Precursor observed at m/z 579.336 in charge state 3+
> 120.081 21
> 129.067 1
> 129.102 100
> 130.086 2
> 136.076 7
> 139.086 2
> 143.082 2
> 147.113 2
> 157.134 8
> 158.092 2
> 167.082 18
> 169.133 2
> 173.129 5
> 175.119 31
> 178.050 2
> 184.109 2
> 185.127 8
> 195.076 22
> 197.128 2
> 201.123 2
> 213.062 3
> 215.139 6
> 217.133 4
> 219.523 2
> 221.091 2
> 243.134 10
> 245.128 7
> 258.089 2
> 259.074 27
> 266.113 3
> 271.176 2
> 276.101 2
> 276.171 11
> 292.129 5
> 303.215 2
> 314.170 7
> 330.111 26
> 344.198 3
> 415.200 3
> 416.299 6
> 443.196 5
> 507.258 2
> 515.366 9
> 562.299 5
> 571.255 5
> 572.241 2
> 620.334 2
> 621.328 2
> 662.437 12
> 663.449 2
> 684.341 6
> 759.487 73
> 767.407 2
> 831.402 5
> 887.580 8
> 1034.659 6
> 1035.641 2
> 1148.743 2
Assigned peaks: {"175.12": "y1 +R", "303.22": "y2 +K", "416.30": "y3 +I", "515.37": "y4 +V", "662.44": "y5 +F", "759.49": "y6 +P", "887.58": "y7 +K", "1034.66": "y8 +F", "276.10": "b2 +QM[Oxidation]", "158.09": "y1-NH3", "258.09": "b2-H2O", "259.07": "b2-NH3", "330.11": "b3-NH3", "443.20": "b4-NH3", "571.26": "b5-H2O", "572.24": "b5-NH3", "684.34": "b6-H2O", "831.40": "b7-H2O", "157.13": "internal-AL-CO", "185.13": "internal-AL", "215.14": "internal-LE-CO", "217.13": "internal-PF-CO", "243.13": "internal-LE", "245.13": "internal-PF", "276.17": "internal-FK", "314.17": "internal-ALE", "344.20": "internal-PFV", "120.08": "immonium F"}
Likeliest peptide: QM[Oxidation]ALELFKPFVIKR, 0.99
PTMs: oxidation on M2
Formula: C82H134N20O19S
Bonds covered: 9 of 13
Precursor neutral mass: 1734.986 Da
Residues the ladder does not order: Q1-M2, A3-L6

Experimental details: The sample originates from Microbacterium sp. The sample: strain: HG3. For digestion, trypsin was used. Measured on Q Exactive HF.